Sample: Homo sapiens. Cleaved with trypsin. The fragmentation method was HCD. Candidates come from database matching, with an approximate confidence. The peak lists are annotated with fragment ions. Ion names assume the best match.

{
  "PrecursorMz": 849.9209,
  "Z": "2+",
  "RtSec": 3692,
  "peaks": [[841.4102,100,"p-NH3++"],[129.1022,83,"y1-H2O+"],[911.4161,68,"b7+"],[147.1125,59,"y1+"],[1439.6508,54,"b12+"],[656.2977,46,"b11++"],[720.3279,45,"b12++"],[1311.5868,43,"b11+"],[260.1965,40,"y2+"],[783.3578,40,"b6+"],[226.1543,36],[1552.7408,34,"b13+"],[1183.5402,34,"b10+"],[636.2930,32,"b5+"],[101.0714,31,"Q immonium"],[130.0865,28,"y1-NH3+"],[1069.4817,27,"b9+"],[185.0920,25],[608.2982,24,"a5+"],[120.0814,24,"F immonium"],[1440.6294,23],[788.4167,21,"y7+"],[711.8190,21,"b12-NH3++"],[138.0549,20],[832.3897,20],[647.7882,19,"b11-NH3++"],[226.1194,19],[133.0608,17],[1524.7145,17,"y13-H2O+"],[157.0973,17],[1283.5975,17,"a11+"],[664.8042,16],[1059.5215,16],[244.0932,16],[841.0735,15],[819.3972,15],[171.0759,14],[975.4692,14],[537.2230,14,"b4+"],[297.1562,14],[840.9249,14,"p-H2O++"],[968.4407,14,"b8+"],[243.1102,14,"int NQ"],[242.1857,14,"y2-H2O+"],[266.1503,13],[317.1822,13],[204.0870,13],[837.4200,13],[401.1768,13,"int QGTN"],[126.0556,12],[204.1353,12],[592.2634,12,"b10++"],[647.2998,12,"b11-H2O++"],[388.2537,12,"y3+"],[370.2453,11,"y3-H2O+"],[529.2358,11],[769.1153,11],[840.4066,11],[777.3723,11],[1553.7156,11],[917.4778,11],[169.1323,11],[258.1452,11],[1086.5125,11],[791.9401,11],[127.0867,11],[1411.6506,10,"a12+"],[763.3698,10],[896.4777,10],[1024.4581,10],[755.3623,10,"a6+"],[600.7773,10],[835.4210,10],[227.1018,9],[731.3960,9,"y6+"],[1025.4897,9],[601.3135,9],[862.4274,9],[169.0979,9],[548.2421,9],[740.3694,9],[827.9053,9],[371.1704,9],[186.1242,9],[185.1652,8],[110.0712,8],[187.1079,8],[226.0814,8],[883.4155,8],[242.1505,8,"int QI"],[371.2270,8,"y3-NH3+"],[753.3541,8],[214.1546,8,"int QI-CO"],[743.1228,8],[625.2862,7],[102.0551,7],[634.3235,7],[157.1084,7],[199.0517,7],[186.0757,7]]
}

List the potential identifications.
RYGC[Carbamidomethyl]VFQGTNQQIK 0.99

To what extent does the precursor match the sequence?
m/z calculated: 849.9227. Resulting error: -2.1 ppm.

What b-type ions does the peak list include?
b4, b5, b6, b7, b8, b9, b10, b11, b12 and b13.